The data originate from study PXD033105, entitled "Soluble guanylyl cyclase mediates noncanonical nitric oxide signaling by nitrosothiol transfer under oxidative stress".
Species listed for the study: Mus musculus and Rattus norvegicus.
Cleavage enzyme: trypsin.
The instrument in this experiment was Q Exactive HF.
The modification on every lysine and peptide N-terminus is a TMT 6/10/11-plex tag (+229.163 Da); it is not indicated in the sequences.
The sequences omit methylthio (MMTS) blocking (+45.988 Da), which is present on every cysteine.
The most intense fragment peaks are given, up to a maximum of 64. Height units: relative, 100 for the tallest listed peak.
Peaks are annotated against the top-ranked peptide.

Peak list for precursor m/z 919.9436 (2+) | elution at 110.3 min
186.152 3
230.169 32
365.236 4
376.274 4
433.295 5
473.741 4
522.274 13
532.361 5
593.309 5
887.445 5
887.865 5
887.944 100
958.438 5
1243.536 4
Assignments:
* 376.274 = y1
* 433.295 = y2
* 532.361 = y3
* 522.274 = b2
* 593.309 = b3
* 958.438 = b6
* 365.236 = a1
* 887.944 = parent-64^2+
* 230.169 = intact tag
Putative peptide: YEASYDM[+15.9949]SDVGK
Match confidence: near certain, 99%
Lower-ranked matches: nothing close
Elemental formula: C74[13C]8H125N15[15N]2O28S; Calculated mass: 1837.8810 Da; Precursor error: -4.5 ppm; Matched intensity: 89%; Bond coverage: 6 of 11; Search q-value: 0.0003; Protein match: ATP-dependent 6-phosphofructokinase, platelet type (Pfkp, P47860); Position in protein: 764-775; Organism: Rattus norvegicus; Measured neutral mass: 1837.873 Da